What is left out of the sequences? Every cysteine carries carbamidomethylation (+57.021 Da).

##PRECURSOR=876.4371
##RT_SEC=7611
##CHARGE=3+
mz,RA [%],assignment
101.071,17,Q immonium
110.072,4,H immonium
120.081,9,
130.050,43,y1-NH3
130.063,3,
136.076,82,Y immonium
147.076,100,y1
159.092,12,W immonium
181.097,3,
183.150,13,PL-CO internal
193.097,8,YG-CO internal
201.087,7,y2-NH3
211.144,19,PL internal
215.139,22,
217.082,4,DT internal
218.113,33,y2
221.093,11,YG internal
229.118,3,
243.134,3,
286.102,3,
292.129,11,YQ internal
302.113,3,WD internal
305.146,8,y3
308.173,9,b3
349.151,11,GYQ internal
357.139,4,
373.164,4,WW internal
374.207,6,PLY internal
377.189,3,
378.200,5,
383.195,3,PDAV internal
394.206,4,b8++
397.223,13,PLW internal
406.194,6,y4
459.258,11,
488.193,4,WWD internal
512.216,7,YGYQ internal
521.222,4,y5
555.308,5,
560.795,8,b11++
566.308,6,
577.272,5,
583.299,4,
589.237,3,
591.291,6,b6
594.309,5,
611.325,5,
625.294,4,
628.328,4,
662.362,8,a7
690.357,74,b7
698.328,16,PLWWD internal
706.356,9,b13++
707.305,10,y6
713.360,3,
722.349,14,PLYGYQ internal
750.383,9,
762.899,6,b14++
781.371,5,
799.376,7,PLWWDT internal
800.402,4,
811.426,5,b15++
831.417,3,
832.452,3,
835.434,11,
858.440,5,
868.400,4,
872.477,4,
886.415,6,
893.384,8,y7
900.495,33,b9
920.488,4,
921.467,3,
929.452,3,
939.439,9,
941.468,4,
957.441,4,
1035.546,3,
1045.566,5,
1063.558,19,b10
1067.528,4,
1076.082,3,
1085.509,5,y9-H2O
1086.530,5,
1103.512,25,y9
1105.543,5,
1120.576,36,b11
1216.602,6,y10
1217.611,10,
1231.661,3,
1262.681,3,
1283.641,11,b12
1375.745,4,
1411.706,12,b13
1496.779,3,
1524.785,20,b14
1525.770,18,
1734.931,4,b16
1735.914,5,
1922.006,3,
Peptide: IGHPDAVPLYGYQLPLWWDTSAQ (confident)
Precursor error: +1.5 ppm
Matched intensity: 74%
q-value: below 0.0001

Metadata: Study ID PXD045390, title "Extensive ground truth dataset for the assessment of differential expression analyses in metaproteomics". Protease: trypsin. Data were collected with HCD fragmentation on Orbitrap Exploris 480.